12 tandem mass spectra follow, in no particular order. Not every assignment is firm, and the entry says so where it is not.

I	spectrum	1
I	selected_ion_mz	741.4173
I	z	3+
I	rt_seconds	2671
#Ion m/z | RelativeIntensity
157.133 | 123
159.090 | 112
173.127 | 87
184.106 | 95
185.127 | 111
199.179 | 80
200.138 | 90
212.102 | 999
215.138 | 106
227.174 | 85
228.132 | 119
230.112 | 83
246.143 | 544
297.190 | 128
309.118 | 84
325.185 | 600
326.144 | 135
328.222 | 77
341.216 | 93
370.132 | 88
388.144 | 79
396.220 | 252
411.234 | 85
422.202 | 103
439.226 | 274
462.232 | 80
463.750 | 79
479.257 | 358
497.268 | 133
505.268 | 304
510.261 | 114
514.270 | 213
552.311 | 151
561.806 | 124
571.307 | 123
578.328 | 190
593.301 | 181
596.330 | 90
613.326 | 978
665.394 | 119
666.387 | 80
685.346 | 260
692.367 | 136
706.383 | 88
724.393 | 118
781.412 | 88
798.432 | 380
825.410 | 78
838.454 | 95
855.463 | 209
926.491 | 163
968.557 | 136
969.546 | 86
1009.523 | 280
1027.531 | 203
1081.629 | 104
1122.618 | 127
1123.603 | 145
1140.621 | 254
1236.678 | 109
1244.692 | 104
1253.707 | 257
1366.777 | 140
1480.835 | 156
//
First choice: ALKEENIQTLLINPNIATVQ [99%]
Precursor error: -0.8 ppm; Taxon: Homo sapiens; Cleavage: one end was not made by the enzyme
Peak assignments:
a2: 157.133
b2: 185.127
y2-18: 228.132
y2: 246.143
internal INP: 325.185
internal NPN: 326.144
internal TLL: 328.222
internal LIN: 341.216
internal PNIA: 396.220
internal INPN: 439.226
b8^2: 463.750
internal PNIAT: 497.268
b9-18^2: 505.268
b9^2: 514.270
b10-18^2: 561.806
b5: 571.307
b6: 685.346
y7-18: 724.393
b7-17: 781.412
b7: 798.432
b8: 926.491
y9: 969.546
b9-18: 1009.523
b9: 1027.531
b10-18: 1122.618
b10-17: 1123.603
b10: 1140.621
b11-17: 1236.678
b11: 1253.707
b12: 1366.777
b13: 1480.835

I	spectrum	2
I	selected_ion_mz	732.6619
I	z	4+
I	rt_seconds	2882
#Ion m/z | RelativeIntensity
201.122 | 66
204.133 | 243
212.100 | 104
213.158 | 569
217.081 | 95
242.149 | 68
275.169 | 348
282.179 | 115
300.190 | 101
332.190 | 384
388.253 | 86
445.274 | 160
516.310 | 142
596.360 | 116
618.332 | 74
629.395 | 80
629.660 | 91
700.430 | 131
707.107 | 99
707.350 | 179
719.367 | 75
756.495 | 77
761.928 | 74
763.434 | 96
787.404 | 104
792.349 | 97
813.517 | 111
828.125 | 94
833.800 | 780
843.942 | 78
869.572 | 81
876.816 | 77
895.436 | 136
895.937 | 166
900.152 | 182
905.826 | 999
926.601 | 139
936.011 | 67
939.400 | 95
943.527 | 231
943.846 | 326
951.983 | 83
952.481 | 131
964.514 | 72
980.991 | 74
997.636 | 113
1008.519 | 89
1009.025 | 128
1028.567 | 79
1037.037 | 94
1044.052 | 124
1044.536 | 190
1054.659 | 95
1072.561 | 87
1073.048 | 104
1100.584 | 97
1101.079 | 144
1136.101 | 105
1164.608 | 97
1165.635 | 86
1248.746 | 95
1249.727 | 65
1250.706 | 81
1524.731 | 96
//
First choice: unknown

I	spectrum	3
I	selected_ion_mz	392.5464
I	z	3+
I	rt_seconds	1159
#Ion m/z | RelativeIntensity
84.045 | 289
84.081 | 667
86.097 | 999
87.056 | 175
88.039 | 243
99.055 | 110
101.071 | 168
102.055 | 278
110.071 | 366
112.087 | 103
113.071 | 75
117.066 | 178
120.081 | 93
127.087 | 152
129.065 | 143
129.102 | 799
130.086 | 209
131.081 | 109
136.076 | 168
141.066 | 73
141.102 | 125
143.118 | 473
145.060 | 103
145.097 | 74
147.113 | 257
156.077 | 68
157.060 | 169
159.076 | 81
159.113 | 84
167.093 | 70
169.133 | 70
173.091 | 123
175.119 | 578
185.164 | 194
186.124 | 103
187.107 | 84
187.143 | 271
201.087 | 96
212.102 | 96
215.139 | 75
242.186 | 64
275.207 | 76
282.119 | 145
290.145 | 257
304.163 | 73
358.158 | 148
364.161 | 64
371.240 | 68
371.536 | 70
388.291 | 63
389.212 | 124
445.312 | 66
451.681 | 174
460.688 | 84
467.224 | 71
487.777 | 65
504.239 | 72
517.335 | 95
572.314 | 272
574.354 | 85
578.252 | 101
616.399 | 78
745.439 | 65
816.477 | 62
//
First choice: unknown

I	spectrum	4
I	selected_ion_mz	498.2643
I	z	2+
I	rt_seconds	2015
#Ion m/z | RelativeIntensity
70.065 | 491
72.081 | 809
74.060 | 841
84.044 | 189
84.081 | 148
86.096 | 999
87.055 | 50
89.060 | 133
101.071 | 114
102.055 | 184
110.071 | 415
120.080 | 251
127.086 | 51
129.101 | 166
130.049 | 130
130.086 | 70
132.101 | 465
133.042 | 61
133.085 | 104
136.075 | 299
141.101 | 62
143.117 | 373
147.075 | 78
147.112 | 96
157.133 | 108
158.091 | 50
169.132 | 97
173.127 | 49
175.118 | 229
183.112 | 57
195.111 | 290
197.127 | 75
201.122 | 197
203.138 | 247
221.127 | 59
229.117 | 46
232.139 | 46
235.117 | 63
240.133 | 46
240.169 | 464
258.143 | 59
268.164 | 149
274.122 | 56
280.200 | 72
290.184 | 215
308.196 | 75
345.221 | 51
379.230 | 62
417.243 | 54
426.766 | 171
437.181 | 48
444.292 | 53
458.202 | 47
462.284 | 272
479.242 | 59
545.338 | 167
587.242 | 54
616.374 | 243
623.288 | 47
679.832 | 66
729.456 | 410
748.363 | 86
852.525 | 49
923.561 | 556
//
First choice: no peptide assigned

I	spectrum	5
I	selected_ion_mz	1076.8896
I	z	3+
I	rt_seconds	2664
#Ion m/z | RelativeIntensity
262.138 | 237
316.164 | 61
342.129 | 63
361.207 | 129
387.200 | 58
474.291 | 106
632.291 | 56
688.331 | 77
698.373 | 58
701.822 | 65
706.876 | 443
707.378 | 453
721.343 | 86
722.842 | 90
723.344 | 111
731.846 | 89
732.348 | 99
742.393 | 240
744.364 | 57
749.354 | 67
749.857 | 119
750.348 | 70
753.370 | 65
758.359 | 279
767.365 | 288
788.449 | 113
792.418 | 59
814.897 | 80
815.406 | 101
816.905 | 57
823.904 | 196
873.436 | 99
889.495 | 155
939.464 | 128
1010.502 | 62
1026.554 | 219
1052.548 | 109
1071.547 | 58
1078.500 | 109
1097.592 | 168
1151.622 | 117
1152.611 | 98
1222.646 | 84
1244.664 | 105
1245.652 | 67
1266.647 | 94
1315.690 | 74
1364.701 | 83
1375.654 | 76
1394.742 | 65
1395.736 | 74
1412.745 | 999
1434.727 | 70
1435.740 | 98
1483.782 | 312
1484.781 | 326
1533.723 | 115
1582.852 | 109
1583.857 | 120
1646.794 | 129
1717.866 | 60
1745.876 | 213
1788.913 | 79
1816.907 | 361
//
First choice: GGLGSGFASNREELSALVAPAFAHTSQVLVDK [90%]
Precursor error: -3.3 ppm; Taxon: Homo sapiens; Cleavage: one end was not made by the enzyme
Peak assignments:
y2: 262.138
internal PAF: 316.164
y3: 361.207
internal APAF: 387.200
y4: 474.291
b14^2: 688.331
y13^2: 706.876
y13^2 iso1: 707.378
b15-18^2: 722.842
b15-18^2 iso1: 723.344
b15^2: 731.846
b15^2 iso1: 732.348
y14^2: 742.393
b16-18^2: 758.359
b16^2: 767.365
y7: 788.449
b17-18^2: 814.897
b17-18^2 iso1: 815.406
b17^2: 823.904
b18^2: 873.436
y8: 889.495
y9: 1026.554
y10: 1097.592
y11: 1244.664
y12: 1315.690
b14: 1375.654
y13-18: 1394.742
y13-18 iso1: 1395.736
y13: 1412.745
b29^2: 1434.727
y14: 1483.782
y14 iso1: 1484.781
b16: 1533.723
y15: 1582.852
y15 iso1: 1583.857
b17: 1646.794
b18: 1745.876
a19: 1788.913
b19: 1816.907

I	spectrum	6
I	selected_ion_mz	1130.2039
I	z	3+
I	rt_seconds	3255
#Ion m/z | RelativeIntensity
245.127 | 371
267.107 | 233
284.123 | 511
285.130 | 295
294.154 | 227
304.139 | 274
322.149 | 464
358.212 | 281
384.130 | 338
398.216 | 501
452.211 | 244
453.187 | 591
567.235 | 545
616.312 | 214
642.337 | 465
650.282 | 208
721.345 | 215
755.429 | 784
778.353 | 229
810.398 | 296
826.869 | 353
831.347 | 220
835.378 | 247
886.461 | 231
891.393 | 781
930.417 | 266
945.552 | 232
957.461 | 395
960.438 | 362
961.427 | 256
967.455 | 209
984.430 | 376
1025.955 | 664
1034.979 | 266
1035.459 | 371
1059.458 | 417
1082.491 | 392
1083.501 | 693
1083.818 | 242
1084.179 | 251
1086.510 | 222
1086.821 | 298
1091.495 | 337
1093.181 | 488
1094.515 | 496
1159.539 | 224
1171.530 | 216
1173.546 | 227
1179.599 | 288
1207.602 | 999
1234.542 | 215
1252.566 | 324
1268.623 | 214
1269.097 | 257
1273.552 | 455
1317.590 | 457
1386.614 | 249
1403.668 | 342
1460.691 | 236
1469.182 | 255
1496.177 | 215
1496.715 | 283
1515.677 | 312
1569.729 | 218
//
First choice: YLDGLTAERTSQNSELNNMQDLVEDYKK(+114.03) [30%]
Peak assignments:
y5-18: 778.353
y15-18^2: 961.427
y17-18^2: 1082.491
y17^2: 1091.495
a11: 1179.599
b11: 1207.602
y11: 1496.715

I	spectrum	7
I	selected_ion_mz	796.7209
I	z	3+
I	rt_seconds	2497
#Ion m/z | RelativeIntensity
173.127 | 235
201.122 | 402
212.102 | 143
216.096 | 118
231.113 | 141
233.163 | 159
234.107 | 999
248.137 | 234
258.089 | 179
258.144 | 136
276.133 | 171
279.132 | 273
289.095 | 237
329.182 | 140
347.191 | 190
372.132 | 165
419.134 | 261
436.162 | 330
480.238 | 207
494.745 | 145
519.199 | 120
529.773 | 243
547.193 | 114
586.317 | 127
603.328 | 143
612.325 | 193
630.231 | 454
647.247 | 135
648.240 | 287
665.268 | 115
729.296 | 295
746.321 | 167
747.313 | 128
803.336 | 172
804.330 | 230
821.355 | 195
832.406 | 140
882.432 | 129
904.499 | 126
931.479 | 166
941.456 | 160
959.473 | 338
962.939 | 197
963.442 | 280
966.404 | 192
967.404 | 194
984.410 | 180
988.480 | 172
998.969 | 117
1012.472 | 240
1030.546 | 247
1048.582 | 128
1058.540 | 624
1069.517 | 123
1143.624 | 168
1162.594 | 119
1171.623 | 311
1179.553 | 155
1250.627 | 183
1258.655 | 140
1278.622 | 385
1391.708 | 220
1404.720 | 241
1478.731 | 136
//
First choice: QFC(+57.02)QTVGYPC(+57.02)VVRPSYVLSGA [90%]
Precursor error: +0.3 ppm; Taxon: Homo sapiens; Cleavage: one end was not made by the enzyme
Peak assignments:
internal TV-28: 173.127
internal TV: 201.122
y3-18: 216.096
y3: 234.107
a2: 248.137
internal PC(+57.02): 258.089
internal TVG: 258.144
b2: 276.133
internal C(+57.02)Q: 289.095
y4-18: 329.182
y4: 347.191
b3-17: 419.134
b3: 436.162
b4-17: 547.193
internal PC(+57.02)VVR: 612.325
b5-17: 648.240
b5: 665.268
b6-18: 746.321
b6-17: 747.313
b7-17: 804.330
b7: 821.355
b16-18^2: 962.939
b16-18^2 iso1: 963.442
b8-18: 966.404
b8-18 iso1: 967.404
b8: 984.410
b17-18^2: 1012.472
y13: 1404.720

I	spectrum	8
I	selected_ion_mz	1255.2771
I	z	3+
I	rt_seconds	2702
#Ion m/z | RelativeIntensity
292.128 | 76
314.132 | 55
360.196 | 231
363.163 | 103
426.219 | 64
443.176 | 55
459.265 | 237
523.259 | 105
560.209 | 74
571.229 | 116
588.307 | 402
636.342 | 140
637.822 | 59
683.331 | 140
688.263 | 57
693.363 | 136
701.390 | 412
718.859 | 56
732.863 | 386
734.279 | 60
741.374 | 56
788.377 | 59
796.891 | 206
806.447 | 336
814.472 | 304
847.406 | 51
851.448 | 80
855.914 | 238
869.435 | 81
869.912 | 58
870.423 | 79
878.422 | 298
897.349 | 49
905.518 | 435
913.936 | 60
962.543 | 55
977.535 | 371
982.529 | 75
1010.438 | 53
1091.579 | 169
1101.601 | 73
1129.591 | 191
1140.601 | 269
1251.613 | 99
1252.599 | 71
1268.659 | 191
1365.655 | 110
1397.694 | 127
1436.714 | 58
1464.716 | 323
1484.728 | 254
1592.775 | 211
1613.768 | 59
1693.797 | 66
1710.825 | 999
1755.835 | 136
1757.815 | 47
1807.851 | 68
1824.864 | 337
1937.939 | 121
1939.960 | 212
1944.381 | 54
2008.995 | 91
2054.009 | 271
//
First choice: VTQH(+57.02)LGIVGEC(+57.02)NVQYALNPESEQYYIIEVNAR [60%]; else (+57.02)-VTQHLGIVGEC(+57.02)NVQYALNPESEQYYIIEVNAR [5%]
These differ only in where the modification sits.
Peak assignments (top candidate):
internal QY: 292.128
internal PES: 314.132
y3: 360.196
internal QYA: 363.163
internal PESE: 443.176
y4: 459.265
b4: 523.259
internal PESEQ: 571.229
y5: 588.307
b5: 636.342
b12^2: 683.331
b6: 693.363
y6: 701.390
b13^2: 732.863
b14-17^2: 788.377
b14^2: 796.891
b7: 806.447
y7: 814.472
y14-17^2: 847.406
y14^2: 855.914
b15-17^2: 869.912
b15^2: 878.422
b8: 905.518
b16^2: 913.936
b9: 962.543
y8: 977.535
b10: 1091.579
y9: 1140.601
b11: 1251.613
y10: 1268.659
b12: 1365.655
y11: 1397.694
a13: 1436.714
b13: 1464.716
y12: 1484.728
b14: 1592.775
y13: 1613.768
y14-17: 1693.797
y14: 1710.825
b15: 1755.835
y15-17: 1807.851
y15: 1824.864
y16: 1937.939
b17: 1939.960
y17: 2008.995
b18: 2054.009

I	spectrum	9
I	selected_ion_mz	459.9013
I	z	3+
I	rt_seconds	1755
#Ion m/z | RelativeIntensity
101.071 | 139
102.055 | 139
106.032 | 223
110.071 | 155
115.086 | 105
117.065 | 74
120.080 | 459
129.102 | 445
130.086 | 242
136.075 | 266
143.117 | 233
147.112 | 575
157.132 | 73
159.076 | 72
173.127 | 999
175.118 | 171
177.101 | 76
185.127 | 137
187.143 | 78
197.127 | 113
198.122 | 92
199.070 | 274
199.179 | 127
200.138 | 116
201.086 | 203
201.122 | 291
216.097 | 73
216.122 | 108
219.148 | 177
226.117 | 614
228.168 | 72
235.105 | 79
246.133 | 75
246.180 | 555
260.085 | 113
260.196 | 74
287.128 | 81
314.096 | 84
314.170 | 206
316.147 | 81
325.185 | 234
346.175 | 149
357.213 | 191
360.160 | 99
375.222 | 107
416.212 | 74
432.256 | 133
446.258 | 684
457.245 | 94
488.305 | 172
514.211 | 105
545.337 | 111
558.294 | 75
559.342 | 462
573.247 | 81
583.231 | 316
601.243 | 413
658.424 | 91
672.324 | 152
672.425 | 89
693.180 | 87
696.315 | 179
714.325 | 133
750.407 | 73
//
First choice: not identified

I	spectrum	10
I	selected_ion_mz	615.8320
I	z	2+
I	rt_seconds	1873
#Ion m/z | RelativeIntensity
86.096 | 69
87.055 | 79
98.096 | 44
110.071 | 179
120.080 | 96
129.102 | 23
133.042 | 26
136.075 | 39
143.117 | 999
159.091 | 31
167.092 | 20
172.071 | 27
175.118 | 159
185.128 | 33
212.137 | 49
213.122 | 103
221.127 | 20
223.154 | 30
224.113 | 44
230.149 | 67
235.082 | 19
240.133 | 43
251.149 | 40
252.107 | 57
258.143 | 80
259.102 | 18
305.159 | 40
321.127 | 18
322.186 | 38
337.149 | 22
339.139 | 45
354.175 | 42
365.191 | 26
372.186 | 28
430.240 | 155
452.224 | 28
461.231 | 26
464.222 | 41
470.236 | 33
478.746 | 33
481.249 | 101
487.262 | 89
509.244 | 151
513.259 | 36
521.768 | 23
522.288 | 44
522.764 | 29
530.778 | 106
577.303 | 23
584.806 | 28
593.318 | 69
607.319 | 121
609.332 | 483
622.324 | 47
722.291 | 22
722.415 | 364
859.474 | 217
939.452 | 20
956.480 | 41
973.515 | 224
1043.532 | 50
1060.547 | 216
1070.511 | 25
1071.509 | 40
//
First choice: (+57.02)-LSNHISSLFR [85%]
Precursor error: -1.8 ppm; Taxon: Homo sapiens
Peak assignments:
immonium L/I: 86.096
immonium N: 87.055
immonium H: 110.071
immonium F: 120.080
a1: 143.117
y1: 175.118
internal HI-28: 223.154
internal NH-28: 224.113
a2: 230.149
b2-18: 240.133
internal HI: 251.149
internal NH: 252.107
b2: 258.143
y2-17: 305.159
internal SNH-18: 321.127
y2: 322.186
internal SNH: 339.139
b3-18: 354.175
internal NHI: 365.191
b3: 372.186
y7^2: 430.240
internal SNHI: 452.224
y8-17^2: 478.746
a4: 481.249
y8^2: 487.262
b4: 509.244
y9-18^2: 521.768
y9^2: 530.778
p-17^2: 607.319
y5: 609.332
b5: 622.324
y6: 722.415
y7: 859.474
y8-17: 956.480
y8: 973.515
y9: 1060.547

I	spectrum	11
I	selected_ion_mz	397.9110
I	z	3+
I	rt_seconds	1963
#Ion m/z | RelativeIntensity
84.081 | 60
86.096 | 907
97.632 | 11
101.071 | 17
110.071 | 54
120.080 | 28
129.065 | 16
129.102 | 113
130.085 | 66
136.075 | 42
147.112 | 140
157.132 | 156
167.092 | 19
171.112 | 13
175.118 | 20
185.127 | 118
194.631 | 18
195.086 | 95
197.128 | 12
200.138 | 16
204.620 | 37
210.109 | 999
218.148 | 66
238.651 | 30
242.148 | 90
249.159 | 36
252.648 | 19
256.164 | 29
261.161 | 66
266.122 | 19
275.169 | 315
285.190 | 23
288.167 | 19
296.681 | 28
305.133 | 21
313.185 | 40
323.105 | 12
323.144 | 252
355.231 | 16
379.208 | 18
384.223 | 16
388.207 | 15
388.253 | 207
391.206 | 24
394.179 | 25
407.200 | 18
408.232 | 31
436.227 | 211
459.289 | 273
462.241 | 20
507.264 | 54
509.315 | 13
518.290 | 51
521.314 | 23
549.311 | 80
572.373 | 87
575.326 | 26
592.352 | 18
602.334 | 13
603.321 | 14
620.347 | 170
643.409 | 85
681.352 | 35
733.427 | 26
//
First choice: GHQLLALAIGAK [99%]
Precursor error: -2.0 ppm; Taxon: Homo sapiens; Cleavage: one end was not made by the enzyme
Peak assignments:
immonium K-17: 84.081
immonium L/I: 86.096
immonium Q: 101.071
immonium H: 110.071
internal GA: 129.065
y1-18: 129.102
y1-17: 130.085
y1: 147.112
internal LA-28: 157.132
a2: 167.092
internal IG: 171.112
internal LA: 185.127
y4^2: 194.631
b2: 195.086
y2-18: 200.138
y2: 218.148
internal QL: 242.148
internal ALA: 256.164
internal HQ: 266.122
y3: 275.169
b3-18: 305.133
internal AIGA: 313.185
b3: 323.144
internal QLL: 355.231
internal HQL: 379.208
y4: 388.253
a4: 408.232
b4: 436.227
y5: 459.289
a5: 521.314
b5: 549.311
y6: 572.373
a6: 592.352
b6-18: 602.334
b6-17: 603.321
b6: 620.347
y7: 643.409
b7: 733.427

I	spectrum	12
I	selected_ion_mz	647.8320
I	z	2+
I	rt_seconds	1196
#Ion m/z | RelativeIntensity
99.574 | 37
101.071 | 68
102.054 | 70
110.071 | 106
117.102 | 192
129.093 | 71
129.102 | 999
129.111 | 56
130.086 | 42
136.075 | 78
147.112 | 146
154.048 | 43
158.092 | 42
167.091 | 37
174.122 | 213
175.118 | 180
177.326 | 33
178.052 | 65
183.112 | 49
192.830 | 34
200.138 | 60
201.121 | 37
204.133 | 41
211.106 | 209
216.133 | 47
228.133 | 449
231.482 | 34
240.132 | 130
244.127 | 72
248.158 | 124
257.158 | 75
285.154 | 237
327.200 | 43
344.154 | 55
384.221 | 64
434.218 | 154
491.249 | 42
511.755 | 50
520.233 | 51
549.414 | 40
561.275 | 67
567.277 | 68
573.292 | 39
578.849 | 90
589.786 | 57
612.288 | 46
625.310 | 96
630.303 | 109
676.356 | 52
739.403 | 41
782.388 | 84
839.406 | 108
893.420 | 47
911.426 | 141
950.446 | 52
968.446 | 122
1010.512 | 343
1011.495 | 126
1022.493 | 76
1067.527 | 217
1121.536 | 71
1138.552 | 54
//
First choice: VQVEYK(+114.03)GETK [90%]
Precursor error: +3.2 ppm
Peak assignments:
immonium Q: 101.071
immonium E: 102.054
y1-18: 129.102
y1-17: 130.086
immonium Y: 136.075
y1: 147.112
a2: 200.138
b2-17: 211.106
b2: 228.133
y2: 248.158
b3: 327.200
y4: 434.218
internal QVEY: 520.233
y6: 839.406
y7-18: 950.446
y7: 968.446
y8: 1067.527

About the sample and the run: Species sampled: Homo sapiens. Sample details: strain: HepG2; material: cell lysate; genotype: stable expression of FLAG-tagged CAD; treatment: pull-down with bait FLAG-CAD; extract: anti-FLAG M2 affinity purification, on-bead tryptic digest. Enzyme: trypsin. How were the spectra acquired? On Q Exactive, using HCD.